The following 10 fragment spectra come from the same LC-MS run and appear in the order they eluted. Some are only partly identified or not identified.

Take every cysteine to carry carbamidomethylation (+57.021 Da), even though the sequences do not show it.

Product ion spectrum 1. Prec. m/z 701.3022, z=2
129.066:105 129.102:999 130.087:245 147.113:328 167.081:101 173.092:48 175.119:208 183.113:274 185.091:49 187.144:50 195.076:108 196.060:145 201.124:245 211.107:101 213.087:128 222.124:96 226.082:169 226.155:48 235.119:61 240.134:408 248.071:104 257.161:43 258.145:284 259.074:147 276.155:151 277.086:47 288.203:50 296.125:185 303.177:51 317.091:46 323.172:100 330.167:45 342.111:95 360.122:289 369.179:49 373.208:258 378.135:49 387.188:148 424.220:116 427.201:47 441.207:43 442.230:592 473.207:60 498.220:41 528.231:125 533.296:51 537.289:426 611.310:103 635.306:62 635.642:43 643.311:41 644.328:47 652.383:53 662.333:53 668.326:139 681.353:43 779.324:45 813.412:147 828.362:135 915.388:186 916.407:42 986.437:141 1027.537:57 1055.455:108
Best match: no peptide assigned

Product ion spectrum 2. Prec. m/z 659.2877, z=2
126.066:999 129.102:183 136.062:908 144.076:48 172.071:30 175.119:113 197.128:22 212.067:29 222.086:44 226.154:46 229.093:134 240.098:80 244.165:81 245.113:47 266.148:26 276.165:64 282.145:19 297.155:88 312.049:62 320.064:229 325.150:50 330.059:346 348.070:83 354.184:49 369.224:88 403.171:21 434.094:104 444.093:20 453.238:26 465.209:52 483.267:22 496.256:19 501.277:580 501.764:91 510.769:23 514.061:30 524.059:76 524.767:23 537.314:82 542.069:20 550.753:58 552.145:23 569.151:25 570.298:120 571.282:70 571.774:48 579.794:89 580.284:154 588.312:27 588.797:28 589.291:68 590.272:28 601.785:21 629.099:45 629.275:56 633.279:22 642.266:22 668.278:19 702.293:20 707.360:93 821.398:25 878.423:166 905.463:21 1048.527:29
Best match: unidentified

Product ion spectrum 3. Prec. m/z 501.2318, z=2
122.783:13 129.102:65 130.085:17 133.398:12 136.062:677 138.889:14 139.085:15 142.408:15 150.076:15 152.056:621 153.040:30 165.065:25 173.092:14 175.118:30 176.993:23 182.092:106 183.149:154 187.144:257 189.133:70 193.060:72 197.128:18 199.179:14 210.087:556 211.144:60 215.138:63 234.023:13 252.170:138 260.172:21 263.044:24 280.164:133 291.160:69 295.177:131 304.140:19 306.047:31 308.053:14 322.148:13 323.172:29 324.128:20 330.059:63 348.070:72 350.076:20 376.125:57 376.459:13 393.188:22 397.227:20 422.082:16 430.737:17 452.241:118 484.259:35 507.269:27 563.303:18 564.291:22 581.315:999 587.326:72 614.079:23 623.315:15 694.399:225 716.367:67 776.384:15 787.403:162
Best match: unidentified

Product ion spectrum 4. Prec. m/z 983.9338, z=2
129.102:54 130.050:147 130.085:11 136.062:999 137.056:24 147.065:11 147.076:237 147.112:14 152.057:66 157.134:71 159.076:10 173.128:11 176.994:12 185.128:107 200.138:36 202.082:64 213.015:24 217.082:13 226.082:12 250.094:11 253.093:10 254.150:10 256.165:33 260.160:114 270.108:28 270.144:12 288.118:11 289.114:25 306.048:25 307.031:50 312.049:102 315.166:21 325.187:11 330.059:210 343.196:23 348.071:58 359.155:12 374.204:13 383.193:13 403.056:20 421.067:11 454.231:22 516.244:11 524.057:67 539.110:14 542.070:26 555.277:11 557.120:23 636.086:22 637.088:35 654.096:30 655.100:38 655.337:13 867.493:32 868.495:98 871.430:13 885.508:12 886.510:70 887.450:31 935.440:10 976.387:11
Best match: ALASETNGTDSNGSNSSNIQ [0.90]
Peak assignments: {"147.076": "y1", "130.050": "y1-NH3", "260.160": "y2", "185.128": "b2", "157.134": "a2", "256.165": "b3", "270.108": "int(ASE-H2O)", "289.114": "int(SNS)", "343.196": "b4", "454.231": "b5-H2O", "315.166": "int(SNI)", "374.204": "y3", "555.277": "b6-H2O", "288.118": "int(ASE)", "325.187": "b4-H2O"}

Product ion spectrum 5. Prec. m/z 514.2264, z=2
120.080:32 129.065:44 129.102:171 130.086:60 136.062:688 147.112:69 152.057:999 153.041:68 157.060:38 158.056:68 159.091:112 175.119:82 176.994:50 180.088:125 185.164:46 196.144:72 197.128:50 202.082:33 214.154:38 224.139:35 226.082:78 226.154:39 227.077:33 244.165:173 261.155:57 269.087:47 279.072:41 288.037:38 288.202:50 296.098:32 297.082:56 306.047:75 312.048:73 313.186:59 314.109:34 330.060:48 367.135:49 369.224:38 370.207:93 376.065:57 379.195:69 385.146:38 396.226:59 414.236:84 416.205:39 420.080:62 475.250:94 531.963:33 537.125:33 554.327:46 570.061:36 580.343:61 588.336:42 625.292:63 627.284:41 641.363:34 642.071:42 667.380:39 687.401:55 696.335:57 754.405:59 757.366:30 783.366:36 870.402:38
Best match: KENT(+79.97)GAAEK [0.30]; or AGAIAS(+79.97)DTNK [0.20]
Peak assignments, assuming the first: {"129.102": "y1-H2O", "475.250": "y5", "147.112": "y1", "130.086": "y1-NH3", "783.366": "b8-H3PO4"}

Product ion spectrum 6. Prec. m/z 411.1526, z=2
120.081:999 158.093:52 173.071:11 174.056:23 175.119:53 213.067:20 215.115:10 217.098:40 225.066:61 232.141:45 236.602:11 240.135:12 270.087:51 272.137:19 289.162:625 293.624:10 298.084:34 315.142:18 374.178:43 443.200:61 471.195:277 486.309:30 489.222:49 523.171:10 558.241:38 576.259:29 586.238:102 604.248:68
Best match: unknown

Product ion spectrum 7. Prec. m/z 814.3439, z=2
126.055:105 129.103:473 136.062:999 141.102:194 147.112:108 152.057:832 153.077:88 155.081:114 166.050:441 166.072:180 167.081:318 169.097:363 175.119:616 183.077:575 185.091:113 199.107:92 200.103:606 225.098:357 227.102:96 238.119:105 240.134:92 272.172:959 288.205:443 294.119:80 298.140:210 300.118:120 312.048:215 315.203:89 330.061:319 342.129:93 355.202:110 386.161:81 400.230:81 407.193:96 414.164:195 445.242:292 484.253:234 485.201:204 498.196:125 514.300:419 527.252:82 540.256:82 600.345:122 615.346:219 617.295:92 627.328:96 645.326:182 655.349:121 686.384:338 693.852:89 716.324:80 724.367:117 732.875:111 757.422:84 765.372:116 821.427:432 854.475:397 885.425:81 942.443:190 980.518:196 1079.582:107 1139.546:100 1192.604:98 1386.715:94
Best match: no peptide assigned

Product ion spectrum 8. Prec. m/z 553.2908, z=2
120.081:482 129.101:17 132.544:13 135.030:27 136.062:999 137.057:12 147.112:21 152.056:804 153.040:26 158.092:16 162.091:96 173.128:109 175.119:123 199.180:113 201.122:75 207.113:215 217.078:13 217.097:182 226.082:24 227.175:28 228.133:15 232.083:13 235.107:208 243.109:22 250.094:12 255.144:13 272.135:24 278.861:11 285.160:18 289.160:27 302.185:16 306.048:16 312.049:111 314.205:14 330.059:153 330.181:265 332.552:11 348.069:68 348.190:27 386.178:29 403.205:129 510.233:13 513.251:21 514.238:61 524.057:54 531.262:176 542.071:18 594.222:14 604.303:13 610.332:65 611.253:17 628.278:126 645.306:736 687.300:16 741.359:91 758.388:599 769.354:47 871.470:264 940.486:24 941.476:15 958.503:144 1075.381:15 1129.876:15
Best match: FTVNIAGNNR [0.50]; or FTVINAGNNR [0.45]
Peak assignments, assuming the first: {"758.388": "y7", "120.081": "imm. F", "330.181": "b3-H2O", "531.262": "y5", "958.503": "y9", "403.205": "y3", "175.119": "y1", "741.359": "y7-NH3", "514.238": "y5-NH3", "386.178": "y3-NH3", "348.190": "b3", "289.160": "y2", "940.486": "y9-H2O", "272.135": "y2-NH3", "243.109": "int(AGN)", "158.092": "y1-NH3", "941.476": "y9-NH3"}

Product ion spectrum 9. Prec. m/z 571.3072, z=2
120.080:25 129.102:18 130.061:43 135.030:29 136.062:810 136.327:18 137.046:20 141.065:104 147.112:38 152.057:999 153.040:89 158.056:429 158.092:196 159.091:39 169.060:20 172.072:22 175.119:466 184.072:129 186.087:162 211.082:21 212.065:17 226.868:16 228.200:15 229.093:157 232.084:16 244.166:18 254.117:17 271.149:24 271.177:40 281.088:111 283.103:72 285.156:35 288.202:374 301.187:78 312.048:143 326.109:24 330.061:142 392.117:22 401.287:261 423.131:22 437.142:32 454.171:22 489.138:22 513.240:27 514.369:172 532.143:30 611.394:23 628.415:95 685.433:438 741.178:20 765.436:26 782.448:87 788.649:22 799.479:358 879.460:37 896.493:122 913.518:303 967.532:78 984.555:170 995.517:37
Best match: no reliable match

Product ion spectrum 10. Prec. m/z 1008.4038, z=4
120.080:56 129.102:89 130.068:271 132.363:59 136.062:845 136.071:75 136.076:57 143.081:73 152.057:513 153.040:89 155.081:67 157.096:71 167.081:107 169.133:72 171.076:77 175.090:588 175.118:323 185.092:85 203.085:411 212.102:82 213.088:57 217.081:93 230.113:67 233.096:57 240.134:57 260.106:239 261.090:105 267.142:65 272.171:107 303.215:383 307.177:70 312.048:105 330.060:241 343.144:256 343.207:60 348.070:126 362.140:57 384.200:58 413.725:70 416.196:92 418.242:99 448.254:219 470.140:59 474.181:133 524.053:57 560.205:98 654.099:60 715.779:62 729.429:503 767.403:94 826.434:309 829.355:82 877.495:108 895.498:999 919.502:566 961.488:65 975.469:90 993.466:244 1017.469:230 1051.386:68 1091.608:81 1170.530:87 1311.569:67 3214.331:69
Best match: not identified

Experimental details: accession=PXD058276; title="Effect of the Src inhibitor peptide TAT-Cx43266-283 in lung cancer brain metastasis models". Sampled organism(s): Mus musculus. The sample: extract: phosphopeptides (titanium dioxide enrichment). For digestion, trypsin was used. The peptides were measured on Q Exactive.